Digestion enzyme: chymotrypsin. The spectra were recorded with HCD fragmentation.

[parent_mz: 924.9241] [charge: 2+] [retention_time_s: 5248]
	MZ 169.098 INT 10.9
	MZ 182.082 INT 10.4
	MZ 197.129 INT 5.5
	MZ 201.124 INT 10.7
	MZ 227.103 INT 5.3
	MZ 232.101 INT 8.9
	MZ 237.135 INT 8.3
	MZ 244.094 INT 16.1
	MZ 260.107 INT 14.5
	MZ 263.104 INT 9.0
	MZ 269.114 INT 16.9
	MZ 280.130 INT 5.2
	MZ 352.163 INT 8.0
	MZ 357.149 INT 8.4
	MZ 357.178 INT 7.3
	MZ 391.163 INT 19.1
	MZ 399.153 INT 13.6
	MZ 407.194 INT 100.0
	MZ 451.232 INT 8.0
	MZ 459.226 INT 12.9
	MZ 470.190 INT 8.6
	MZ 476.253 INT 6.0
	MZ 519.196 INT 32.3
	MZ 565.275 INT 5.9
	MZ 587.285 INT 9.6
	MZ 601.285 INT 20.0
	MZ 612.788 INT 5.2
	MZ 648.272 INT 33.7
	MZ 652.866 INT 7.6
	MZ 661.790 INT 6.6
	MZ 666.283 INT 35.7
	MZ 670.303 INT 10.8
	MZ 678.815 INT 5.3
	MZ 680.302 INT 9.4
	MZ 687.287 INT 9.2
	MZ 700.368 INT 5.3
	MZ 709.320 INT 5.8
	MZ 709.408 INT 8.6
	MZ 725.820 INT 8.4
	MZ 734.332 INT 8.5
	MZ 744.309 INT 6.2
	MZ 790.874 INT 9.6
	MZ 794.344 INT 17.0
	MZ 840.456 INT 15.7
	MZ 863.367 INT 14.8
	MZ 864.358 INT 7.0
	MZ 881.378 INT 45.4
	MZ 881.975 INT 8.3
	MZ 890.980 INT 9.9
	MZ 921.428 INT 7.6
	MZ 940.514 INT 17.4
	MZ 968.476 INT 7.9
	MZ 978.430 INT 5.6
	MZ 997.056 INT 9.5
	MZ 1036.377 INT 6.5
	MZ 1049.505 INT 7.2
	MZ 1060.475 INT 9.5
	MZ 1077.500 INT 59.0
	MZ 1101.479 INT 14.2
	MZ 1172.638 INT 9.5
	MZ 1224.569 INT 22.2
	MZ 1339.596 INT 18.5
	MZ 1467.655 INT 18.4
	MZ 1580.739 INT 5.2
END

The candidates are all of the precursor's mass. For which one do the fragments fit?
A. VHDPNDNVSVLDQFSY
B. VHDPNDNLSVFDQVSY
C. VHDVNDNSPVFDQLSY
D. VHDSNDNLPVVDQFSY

Option C. Matched fragment ions of the b and y series: 8 for A, 6 for B, 20 for C and 6 for D.

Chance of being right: 0.99
Annotated peaks:
mz,ion
1077.500,b10
881.378,b8
1224.569,b11
391.163,FDQ internal
1339.596,b12
1467.655,b13
794.344,b7
269.114,y2
863.367,b8-H2O
459.226,PVFD internal
670.303,b12²⁺
182.082,y1
790.874,b14²⁺
587.285,PVFDQ internal
1060.475,b10-NH3
680.302,b6
734.332,b13²⁺
725.820,b13-NH3²⁺
237.135,b2
451.232,b4
352.163,b3
968.476,y8
357.178,DQL internal
1049.505,a10
864.358,b8-NH3
661.790,b12-NH3²⁺
565.275,b5
978.430,b9
700.368,PVFDQL internal
612.788,b11²⁺
1580.739,b14